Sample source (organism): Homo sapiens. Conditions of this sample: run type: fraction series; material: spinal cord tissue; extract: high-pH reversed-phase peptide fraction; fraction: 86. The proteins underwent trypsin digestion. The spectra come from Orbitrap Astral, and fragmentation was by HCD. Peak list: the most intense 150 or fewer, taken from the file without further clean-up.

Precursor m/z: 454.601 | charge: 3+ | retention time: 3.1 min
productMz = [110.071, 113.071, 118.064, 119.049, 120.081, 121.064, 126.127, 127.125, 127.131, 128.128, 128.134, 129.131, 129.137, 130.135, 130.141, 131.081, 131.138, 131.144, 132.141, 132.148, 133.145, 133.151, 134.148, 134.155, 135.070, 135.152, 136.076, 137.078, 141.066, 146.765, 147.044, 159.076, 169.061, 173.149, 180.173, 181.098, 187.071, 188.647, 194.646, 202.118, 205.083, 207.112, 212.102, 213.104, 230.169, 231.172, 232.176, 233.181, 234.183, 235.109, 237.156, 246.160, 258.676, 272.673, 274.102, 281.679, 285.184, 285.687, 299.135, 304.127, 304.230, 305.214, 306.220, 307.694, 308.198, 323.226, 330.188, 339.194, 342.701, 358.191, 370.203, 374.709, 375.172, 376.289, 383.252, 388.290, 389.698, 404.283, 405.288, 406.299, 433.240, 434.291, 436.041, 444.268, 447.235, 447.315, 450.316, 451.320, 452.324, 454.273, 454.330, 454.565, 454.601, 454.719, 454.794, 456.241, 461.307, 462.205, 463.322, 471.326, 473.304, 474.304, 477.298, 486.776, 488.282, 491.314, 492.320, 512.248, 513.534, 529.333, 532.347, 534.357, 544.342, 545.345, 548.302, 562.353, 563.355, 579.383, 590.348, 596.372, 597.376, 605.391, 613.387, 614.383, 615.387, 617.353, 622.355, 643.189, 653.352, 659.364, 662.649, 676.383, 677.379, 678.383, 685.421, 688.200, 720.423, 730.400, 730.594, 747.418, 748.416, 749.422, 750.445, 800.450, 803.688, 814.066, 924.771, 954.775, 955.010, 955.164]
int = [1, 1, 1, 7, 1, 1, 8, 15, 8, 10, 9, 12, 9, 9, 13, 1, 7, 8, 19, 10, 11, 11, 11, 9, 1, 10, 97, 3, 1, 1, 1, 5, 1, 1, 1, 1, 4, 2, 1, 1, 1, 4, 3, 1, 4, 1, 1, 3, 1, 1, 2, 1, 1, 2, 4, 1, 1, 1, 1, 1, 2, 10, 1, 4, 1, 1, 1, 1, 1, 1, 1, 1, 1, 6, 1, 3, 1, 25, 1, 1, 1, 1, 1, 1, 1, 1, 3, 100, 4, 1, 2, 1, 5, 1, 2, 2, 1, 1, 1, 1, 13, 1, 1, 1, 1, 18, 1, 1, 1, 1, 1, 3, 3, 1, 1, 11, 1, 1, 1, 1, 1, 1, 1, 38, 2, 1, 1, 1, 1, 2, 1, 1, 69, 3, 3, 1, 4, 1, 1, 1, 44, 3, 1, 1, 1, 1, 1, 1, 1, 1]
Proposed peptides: {"[+304.2071]-VSADAYK[+304.2071]": 0.99}
Modified residues: a TMTpro tag on the N-terminus and a TMTpro tag on K7
Elemental formula: C49[13C]14H102N10[15N]4O18
Calculated mass: 1360.7848 Da
Bond coverage: 6 of 6
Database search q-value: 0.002
Species: Homo sapiens
Precursor neutral mass: 1360.781 Da
Cleavage: one end was not made by the enzyme
Order not fixed by the main ion series: none
Annotation: y1 at 451.320; y2 at 614.383; y2 2+ at 307.694; y3 at 685.421; y4 at 800.450; b1 at 404.283; b2 at 491.314; b3 at 562.353; b4 at 677.379; b5 at 748.416; y1-NH3 at 434.291; y2-H2O at 596.372; b2-H2O at 473.304; b3-H2O at 544.342; b4-H2O at 659.364; b5-H2O at 730.400; a1 at 376.289; a2 at 463.322; a3 at 534.357; a5 at 720.423; precursor 3+ at 454.601; internal SA-CO at 131.081; internal SA-H2O at 141.066; internal SA at 159.076; internal AD at 187.071; internal AY-CO at 207.112; internal AY at 235.109; internal SAD at 274.102; immonium Y at 136.076; whole tag at 305.214; tag reporter at 126.127; tag reporter at 127.125; tag reporter at 127.131; tag reporter at 128.128; tag reporter at 128.134; tag reporter at 129.131; tag reporter at 129.137; tag reporter at 130.135; tag reporter at 130.141; tag reporter at 131.138; tag reporter at 131.144; tag reporter at 132.141; tag reporter at 132.148; tag reporter at 133.145; tag reporter at 133.151; tag reporter at 134.148; tag reporter at 134.155; tag reporter at 135.152; immonium Y M+1 at 137.078; whole tag M+1 at 306.220; y2 2+ M+1 at 308.198; b1 M+1 at 405.288; y1 M+1 at 452.324; b2-H2O M+1 at 474.304; b2 M+1 at 492.320; b3-H2O M+1 at 545.345; b3 M+1 at 563.355; y2 M+1 at 615.387; b4 M+1 at 678.383; b5 M+1 at 749.422